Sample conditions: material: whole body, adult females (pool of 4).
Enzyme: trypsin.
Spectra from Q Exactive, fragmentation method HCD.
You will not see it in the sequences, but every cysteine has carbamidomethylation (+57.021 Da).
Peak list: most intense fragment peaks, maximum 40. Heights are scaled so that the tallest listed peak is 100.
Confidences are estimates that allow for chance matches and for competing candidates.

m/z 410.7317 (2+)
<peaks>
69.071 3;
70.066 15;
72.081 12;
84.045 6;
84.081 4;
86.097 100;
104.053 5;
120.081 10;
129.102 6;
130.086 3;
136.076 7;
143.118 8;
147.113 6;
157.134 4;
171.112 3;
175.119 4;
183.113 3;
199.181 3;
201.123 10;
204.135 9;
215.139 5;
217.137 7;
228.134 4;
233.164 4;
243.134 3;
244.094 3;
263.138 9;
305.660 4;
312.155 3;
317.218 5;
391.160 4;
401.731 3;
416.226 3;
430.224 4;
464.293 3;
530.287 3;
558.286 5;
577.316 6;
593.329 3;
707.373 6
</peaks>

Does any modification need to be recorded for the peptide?
None.

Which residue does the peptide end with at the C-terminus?
K = lysine.

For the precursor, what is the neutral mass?
819.449 Da, i.e. (m/z − 1.00728) × 2.

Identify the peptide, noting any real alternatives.
INEFLGK
P(correct): 0.99
Other possibilities: none

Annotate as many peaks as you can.
147.113 -> y1, 204.135 -> y2, 317.218 -> y3, 593.329 -> y5, 707.373 -> y6, 228.134 -> b2, 129.102 -> y1-18, 130.086 -> y1-17, 401.731 -> parent-18(2+), 143.118 -> int LG-28, 171.112 -> int LG, 244.094 -> int NE, 391.160 -> int NEF, 84.045 -> immonium E-18, 84.081 -> immonium K-17, 86.097 -> immonium L/I, 120.081 -> immonium F

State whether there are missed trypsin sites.
None present.